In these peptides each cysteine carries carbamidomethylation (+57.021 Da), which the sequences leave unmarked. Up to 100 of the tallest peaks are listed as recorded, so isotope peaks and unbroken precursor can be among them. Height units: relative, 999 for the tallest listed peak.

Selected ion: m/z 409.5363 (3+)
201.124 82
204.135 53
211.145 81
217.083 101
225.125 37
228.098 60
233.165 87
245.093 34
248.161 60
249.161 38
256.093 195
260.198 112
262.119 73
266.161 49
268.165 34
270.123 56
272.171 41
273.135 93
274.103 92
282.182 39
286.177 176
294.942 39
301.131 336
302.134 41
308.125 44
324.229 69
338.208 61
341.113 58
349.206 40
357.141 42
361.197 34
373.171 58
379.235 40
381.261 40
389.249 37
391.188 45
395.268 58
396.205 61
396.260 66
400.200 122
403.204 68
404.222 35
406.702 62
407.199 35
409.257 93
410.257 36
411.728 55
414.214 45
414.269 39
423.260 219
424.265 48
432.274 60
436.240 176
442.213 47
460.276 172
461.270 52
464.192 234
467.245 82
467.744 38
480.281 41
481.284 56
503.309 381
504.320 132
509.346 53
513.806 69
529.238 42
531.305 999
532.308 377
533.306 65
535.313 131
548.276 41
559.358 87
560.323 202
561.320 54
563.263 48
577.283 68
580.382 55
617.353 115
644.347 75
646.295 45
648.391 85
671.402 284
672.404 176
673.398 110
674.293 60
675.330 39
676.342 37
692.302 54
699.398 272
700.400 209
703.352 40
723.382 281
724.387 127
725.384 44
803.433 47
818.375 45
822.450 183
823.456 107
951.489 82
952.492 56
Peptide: MGSEVYHYLK (prob. 0.90)
Modifications: none; Precursor mass error: +5.6 ppm; Explained intensity: 17%; Bond coverage: 7 of 9; Order not fixed by the main ion series: G2-S3, L9-K10
Ions assigned: y2 = 260.198, y6 2+ = 411.728, y3 = 423.260, y3 13C = 424.265, y7-H2O 2+ = 467.245, y7-H2O 2+ 13C = 467.744, y9 2+ = 548.276, y4 = 560.323, y5 = 723.382, y5 13C = 724.387, y5 13C2 = 725.384, y6 = 822.450, y6 13C = 823.456, y7 = 951.489, y7 13C = 952.492

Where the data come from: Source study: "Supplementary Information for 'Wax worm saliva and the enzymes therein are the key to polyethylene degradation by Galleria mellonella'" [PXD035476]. Origin (species): Galleria mellonella. Conditions of this sample: material: saliva; time: larva; medium: beeswax. Cleavage enzyme: trypsin. Analysis was carried out on Q Exactive HF.